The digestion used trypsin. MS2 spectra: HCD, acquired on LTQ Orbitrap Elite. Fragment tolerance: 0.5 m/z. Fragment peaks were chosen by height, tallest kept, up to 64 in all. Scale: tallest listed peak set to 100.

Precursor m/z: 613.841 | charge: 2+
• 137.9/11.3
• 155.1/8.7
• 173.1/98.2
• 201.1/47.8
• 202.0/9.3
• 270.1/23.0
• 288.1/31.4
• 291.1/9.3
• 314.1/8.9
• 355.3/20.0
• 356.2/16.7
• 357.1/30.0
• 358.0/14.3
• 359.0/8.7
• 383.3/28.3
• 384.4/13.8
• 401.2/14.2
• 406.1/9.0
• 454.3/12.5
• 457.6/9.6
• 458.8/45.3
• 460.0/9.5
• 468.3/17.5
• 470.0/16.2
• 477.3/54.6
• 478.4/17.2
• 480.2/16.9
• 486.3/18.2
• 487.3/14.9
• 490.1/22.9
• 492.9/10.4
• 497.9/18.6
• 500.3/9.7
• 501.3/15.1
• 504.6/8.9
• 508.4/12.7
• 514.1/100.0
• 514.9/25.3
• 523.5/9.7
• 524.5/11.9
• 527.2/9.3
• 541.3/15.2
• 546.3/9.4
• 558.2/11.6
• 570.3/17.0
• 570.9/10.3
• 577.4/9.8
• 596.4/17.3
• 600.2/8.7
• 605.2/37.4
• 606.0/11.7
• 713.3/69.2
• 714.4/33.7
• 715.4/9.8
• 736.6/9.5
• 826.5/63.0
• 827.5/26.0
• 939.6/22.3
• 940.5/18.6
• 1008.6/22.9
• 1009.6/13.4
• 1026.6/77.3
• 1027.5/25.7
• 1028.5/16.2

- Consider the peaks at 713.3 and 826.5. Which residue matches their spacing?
  The spacing of 113.2 matches leucine or isoleucine (L/I), whose residue mass is 113.1.

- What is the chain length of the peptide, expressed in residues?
  12 residues in total.

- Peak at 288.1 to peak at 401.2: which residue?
  The separation is 113.1, consistent with leucine or isoleucine (L/I) at residue mass 113.1.

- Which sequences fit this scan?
  1. SLSLLVHGEGSK, probability 99%

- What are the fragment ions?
  a2 at 173.1, b2 at 201.1, b3-H2O at 270.1, b3 at 288.1, y3 at 291.1, y7^2 at 357.1, b4-H2O at 383.3, b4 at 401.2, y5 at 477.3, y5+i at 478.4, a5 at 486.3, y10^2 at 514.1, prec-H2O^2 at 605.2, y7 at 713.3, y7+i at 714.4, y8 at 826.5, y8+i at 827.5, y9 at 939.6, y10 at 1026.6, y10+i at 1027.5

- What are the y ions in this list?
  y3, y5, y7, y8, y9 and y10.

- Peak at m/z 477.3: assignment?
  m/z 477.3: y5, the last 5 residues (GEGSK), charge 1+.

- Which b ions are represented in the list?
  b2, b3 and b4.